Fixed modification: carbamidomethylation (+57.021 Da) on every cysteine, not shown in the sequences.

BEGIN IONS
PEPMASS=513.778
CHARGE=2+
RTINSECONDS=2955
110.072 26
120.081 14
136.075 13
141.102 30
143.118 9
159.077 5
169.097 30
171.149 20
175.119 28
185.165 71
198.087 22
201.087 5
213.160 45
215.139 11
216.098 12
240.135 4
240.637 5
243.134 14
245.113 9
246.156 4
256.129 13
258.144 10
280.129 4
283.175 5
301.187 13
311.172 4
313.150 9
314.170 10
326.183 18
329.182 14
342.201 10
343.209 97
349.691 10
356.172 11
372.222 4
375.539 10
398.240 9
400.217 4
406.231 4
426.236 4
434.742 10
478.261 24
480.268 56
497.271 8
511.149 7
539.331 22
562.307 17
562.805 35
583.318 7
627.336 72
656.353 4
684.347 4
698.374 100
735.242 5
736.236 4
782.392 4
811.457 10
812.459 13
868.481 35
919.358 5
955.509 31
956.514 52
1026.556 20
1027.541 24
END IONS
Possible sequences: {"ASGLAFHPAR": "confident, 99%"}
Formula: C46H71N15O12
Share of listed intensity explained: 60%
Taxon: Homo sapiens
Neutral mass: 1025.541 Da
Labelled peaks: 175.119 y(1); 246.156 y(2); 343.209 y(3); 480.268 y(4); 627.336 y(5); 314.170 y(5)(2+); 698.374 y(6); 349.691 y(6)(2+); 811.457 y(7); 406.231 y(7)(2+); 868.481 y(8); 434.742 y(8)(2+); 955.509 y(9); 478.261 y(9)(2+); 159.077 b(2); 216.098 b(3); 329.182 b(4); 400.217 b(5); 684.347 b(7); 326.183 y(3)-NH3; 426.236 y(8)-NH3(2+); 198.087 b(3)-H2O; 311.172 b(4)-H2O; 301.187 a(4); 372.222 a(5); 656.353 a(7); 141.102 int. PA-CO; 169.097 int. PA; 240.135 int. SGL-H2O; 258.144 int. SGL; 356.172 int. AFH; 110.072 imm(H); 120.081 imm(F)

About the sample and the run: The sample material stems from Homo sapiens. Ion dissociation was performed by HCD.